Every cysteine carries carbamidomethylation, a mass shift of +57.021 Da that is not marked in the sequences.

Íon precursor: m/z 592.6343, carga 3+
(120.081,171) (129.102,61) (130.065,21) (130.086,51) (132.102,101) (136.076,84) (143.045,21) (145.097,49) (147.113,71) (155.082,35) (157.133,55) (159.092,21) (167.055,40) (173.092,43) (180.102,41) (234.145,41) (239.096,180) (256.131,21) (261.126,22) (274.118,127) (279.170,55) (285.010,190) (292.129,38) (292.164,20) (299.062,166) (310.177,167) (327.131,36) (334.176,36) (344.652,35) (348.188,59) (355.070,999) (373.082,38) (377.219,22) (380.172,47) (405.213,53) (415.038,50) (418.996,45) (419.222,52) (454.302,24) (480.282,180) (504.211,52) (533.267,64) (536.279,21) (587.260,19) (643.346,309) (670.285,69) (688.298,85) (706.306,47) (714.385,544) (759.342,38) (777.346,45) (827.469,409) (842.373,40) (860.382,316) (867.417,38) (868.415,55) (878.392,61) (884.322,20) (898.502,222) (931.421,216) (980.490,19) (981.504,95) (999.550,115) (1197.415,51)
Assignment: LM[+15.9949]NETTATALAYGIYK
Match confidence: 99%
Modifications: oxidation on M2 | Elemental formula: C79H126N18O26S | Theoretical neutral mass: 1774.8811 Da | Precursor mass error: -0.0 ppm | Matched intensity: 51% | Backbone bonds with an ion: 11 of 15 | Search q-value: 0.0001 | Residues whose order the peaks leave open: L1-M2, N3-E4, G13-I14
Fragment ions:
y6: 714.385
y7: 827.469
b8-H2O: 860.382
y5: 643.346
y8: 898.502
b9-H2O: 931.421
y4: 480.282
y2: 310.177
y9: 999.550
b6-H2O: 688.298
Y immonium: 136.076
y1: 147.113
b8: 878.392
y1-H2O: 129.102
int(LAYG): 405.213
b4: 504.211
y1-NH3: 130.086
int(TA-CO): 145.097
b6: 706.306
b7: 777.346
int(TA): 173.092
int(AYG): 292.129
int(YGI): 334.176
int(TA-H2O): 155.082
b2: 261.126
y2-H2O: 292.164

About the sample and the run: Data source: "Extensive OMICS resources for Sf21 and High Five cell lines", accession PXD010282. Species in the dataset: Spodoptera frugiperda and Trichoplusia ni. Sample conditions: strain: High Five; material: cells; extract: tryptic peptides, high pH reversed-phase prefractionated; method: MaxQuant Andromeda peak list, HCD FTMS. The protease used was trypsin. Fragment peaks have been charge-reduced to 1+ wherever their charge could be determined.